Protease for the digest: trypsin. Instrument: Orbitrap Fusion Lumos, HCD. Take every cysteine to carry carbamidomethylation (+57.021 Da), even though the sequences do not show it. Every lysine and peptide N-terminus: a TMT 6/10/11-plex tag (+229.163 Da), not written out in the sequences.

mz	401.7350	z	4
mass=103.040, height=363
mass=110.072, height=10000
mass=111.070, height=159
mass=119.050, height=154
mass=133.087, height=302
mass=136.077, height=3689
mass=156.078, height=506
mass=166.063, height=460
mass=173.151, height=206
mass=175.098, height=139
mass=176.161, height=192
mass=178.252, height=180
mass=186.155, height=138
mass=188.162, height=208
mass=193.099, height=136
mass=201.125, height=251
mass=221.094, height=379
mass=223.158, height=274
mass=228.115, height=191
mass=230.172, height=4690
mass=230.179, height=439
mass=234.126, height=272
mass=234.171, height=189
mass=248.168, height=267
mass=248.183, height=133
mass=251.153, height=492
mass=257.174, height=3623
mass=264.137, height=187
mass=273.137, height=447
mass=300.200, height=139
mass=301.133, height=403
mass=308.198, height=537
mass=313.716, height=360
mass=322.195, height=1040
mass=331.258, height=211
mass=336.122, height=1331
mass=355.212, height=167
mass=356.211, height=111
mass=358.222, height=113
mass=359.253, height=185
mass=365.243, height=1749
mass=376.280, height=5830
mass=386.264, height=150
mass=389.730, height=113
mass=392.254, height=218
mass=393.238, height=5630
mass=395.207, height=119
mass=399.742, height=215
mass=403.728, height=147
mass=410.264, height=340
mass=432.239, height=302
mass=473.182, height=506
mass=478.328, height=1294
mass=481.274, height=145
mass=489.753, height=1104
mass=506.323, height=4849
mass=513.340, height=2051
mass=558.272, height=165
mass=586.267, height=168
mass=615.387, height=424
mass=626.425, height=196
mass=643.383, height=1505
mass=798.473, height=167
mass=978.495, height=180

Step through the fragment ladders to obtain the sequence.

Charge 4+ and m/z 401.7350 put the neutral mass of the precursor at 1602.911 Da.

Take water plus a proton (19.018) as the start and read the y series from the C-terminus:
y1 376.280: +357.262 = K(+229.16)
y2 513.340: +137.060 = H
y3 626.425: +113.085 = L/I
y5 798.473: +172.048 = a gap (could be D + G, in either order)
Interval from the last y ion to the full peptide (MH+): 805.45 = a gap, left open

b-ion ladder, read starting at the N-terminus, from a single proton (1.007):
b1 393.238: +392.231 = Y with the terminal +229.16
b2 506.323: +113.085 = L/I
b3 643.383: +137.060 = H
b ion 978.495: +335.112 = a gap, left open
The whole peptide (MH+ - H2O) lies 607.41 above the last b ion, matching a gap, left open

From b 643.383, y 798.473 and the neutral mass: 163.07 = Y

Sequence with mass gaps: YLHY[gap 172.048]LHK. I and L are not distinguished.

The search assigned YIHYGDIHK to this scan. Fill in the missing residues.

172.048: GD, 172.048 by calculation
The peptide's calculated mass is 1602.892 Da.

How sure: 99%
Assigned peaks: 110.072 immonium H, 136.077 immonium Y, 193.099 int YG-CO, 221.094 int YG, 223.158 int IH-CO, 230.172 tag ion, 251.153 int IH, 257.174 y2++, 273.137 int HY-CO, 301.133 int HY, 313.716 y3++, 322.195 b3++, 336.122 int YGD, 359.253 y1-NH3, 365.243 a1, 376.280 y1, 393.238 b1, 399.742 y5++, 403.728 b4++, 432.239 b5++, 473.182 int HYGD, 478.328 a2, 481.274 y6++, 489.753 b6++, 506.323 b2, 513.340 y2, 615.387 a3, 626.425 y3, 643.383 b3, 798.473 y5, 978.495 b6